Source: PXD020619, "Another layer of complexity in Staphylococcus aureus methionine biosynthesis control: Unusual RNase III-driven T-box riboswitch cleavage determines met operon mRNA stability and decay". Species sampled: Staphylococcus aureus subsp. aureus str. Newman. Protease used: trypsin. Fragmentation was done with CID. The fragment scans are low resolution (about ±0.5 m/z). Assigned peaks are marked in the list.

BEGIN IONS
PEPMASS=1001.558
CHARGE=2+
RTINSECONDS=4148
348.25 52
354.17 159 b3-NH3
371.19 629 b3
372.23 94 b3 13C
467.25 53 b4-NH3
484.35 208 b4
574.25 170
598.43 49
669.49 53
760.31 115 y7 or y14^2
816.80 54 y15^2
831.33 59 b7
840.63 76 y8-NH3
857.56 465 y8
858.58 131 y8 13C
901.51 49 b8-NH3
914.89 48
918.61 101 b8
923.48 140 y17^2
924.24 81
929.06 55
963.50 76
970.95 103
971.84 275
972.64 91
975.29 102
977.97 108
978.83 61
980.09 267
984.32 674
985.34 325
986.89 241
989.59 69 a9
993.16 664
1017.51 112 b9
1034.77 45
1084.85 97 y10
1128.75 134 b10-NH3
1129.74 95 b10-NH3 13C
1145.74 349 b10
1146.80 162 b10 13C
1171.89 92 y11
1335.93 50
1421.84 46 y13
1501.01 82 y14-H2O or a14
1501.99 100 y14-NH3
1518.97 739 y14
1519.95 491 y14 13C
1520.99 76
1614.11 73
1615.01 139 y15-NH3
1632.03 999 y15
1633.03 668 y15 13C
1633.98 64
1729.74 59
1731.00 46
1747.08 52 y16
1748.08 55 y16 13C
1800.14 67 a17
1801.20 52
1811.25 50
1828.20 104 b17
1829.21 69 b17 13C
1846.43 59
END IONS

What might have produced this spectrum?
RVDIPSYSVKPGQTISVR (prob. 99%)

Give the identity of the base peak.
m/z 1632.03 is assigned as y15, that is, the last 15 residues (IPSYSVKPGQTISVR), charge 1+.

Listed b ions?
b3, b4, b7, b8, b9, b10 and b17.

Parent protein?
Small ribosomal subunit protein uS4 (rpsD, A6QHQ3), residues 125 to 142.

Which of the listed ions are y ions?
y8, y10, y11, y13, y14, y15, y16 and y17.